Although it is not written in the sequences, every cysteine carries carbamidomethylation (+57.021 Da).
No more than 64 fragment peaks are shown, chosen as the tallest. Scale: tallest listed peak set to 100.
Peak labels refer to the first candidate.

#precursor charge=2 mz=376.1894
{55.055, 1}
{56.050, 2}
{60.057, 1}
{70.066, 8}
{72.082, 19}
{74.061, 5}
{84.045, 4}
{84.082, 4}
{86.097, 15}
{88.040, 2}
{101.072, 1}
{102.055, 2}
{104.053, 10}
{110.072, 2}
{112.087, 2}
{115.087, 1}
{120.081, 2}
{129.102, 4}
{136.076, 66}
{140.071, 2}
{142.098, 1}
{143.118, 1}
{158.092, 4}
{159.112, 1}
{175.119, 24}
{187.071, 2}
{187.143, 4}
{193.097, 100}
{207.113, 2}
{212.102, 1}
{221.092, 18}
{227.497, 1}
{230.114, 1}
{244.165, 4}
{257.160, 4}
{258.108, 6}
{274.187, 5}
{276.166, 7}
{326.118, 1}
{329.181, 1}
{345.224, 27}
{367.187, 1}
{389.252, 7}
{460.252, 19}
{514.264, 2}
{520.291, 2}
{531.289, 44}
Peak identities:
* 175.12 = y1
* 274.19 = y2
* 345.22 = y3
* 460.25 = y4
* 531.29 = y5
* 221.09 = b2
* 158.09 = y1-NH3
* 257.16 = y2-NH3
* 514.26 = y5-NH3
* 193.10 = a2
* 367.19 = precursor-H2O++
* 187.07 = int(AD)
* 258.11 = int(ADA)
* 72.08 = imm V
* 88.04 = imm D
* 112.09 = imm R-NH3
* 136.08 = imm Y
Shortlist:
#1 GYADAVR (high, 99%)
Modifications: none; Monoisotopic mass: 750.3661 Da; Explained intensity: 78%; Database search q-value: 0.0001; Observed mass: 750.364 Da; Residues the ladder does not order: G1-Y2

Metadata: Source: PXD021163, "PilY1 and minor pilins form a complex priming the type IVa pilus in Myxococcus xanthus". Sample origin: Myxococcus xanthus DK 1622. Experimental condition: strain: DK1622 derivative. Peptides were generated by digestion with trypsin. Measurements were performed with Q Exactive as the instrument.